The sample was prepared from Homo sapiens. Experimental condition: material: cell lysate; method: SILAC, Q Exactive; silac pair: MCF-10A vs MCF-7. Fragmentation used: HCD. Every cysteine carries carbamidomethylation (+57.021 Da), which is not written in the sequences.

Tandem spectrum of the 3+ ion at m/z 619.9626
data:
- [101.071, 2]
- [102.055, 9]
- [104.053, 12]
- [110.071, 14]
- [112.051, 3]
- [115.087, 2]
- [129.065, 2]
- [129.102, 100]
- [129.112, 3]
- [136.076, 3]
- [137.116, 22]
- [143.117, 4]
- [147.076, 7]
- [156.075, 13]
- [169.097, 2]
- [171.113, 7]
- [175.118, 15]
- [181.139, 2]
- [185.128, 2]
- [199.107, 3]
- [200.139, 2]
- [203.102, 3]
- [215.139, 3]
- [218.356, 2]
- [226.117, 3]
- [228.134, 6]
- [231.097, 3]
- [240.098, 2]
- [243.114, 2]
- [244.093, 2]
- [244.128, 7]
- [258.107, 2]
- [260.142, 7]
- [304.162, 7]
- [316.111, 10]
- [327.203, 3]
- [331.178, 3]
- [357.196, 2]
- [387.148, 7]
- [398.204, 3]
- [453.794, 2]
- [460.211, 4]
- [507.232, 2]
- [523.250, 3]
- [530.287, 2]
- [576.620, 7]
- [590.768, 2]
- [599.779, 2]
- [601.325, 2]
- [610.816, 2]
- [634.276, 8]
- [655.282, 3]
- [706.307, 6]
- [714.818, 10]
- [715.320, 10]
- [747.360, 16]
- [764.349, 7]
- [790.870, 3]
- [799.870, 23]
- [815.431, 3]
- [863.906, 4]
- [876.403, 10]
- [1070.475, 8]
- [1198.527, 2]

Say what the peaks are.
175.12 y1, 304.16 y2, 634.28 y5, 747.36 y6, 876.40 y7, 507.23 y8^2+, 1070.48 y9, 1198.53 y10, 599.78 y10^2+, 714.82 y12^2+, 764.35 y13^2+, 799.87 y14^2+, 863.91 y15^2+, 260.14 b2, 331.18 b3, 590.77 y10-H2O^2+, 655.28 y11-H2O^2+, 706.31 y12-NH3^2+, 790.87 y14-H2O^2+, 243.11 b2-NH3, 101.07 imm(Q), 102.06 imm(E), 104.05 imm(M), 110.07 imm(H), 129.11 imm(R), 715.32 y12^2+ iso1

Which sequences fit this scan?
MKAVTEQGHELSNEER (confidence 99%)

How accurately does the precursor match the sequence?
The m/z should be 619.9635 in theory, so the error is -1.5 ppm.

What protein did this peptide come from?
14-3-3 protein beta/alpha (YWHAB, P31946), residues 28 to 43.

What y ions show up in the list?
y1, y2, y5, y6, y7, y8, y9, y10, y12, y13, y14 and y15.